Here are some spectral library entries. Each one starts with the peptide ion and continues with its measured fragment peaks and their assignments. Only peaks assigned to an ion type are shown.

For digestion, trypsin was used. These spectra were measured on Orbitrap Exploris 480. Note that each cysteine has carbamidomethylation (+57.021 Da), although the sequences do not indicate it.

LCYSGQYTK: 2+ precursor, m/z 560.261
136.076;64.9 (imm. Y)
147.113;14.5 (y1)
246.128;31.9 (a2)
248.161;17.5 (y2)
274.121;48.0 (b2)
596.303;18.7 (y5)
683.333;48.9 (y6)
846.395;100.0 (y7)
1006.431;27.1 (y8)
Certainty: 99%

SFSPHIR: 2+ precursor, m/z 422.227
120.081;16.2 (imm. F)
175.119;15.8 (y1)
207.113;100.0 (a2)
235.108;24.5 (b2)
261.660;13.9 (y4^2)
288.205;9.3 (y2)
425.263;10.9 (y3)
505.284;5.8 (y4-NH3)
522.315;53.0 (y4)
609.348;51.4 (y5)
Certainty: 99%